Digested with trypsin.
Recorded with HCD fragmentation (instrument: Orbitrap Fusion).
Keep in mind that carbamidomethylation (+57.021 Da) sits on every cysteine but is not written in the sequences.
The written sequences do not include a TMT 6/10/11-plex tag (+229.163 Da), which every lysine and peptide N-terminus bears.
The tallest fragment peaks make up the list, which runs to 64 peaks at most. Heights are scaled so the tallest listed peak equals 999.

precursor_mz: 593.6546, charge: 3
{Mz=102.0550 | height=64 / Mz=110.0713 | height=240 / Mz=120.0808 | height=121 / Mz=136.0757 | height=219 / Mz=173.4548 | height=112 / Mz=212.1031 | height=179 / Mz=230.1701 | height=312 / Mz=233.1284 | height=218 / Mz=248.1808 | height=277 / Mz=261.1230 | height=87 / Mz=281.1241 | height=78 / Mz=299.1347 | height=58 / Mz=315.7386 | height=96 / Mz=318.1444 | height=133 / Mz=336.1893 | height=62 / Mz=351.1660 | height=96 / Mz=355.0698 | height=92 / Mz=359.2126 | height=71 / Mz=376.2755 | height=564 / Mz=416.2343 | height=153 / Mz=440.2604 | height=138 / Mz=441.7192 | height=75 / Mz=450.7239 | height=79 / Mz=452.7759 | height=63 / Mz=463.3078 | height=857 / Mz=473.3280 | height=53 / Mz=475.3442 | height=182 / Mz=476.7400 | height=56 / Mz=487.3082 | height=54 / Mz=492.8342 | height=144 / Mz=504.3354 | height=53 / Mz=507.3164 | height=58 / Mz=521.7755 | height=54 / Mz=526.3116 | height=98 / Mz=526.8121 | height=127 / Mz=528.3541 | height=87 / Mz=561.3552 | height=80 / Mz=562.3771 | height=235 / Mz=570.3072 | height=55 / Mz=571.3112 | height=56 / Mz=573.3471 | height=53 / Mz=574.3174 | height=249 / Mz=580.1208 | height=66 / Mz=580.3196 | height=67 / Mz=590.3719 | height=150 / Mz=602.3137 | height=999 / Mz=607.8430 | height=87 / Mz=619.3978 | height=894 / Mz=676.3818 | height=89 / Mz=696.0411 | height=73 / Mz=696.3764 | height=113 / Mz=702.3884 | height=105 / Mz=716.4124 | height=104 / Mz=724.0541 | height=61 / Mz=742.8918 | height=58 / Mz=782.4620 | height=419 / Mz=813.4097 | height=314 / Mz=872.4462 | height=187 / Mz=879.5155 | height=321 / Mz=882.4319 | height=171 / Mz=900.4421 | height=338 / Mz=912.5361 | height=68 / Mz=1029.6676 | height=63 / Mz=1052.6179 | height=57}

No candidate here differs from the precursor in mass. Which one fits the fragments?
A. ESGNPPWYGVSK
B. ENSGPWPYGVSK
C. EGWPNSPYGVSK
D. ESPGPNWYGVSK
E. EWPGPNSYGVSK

EGWPNSPYGVSK, option C.

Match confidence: almost certain, 99%
Peak identities: imm E at 102.0550, imm Y at 136.0757, internal PN at 212.1031, intact tag at 230.1701, internal PY-CO at 233.1284, internal PY at 261.1230, internal PNS-H2O at 281.1241, internal PNS at 299.1347, internal PYG at 318.1444, b1 at 359.2126, y1 at 376.2755, b2 at 416.2343, y6++ at 440.2604, y2 at 463.3078, y3 at 562.3771, a3 at 574.3174, y9-H2O++ at 580.3196, b3 at 602.3137, y4 at 619.3978, y5 at 782.4620, b5 at 813.4097, a6 at 872.4462, y6 at 879.5155, b6-H2O at 882.4319, b6 at 900.4421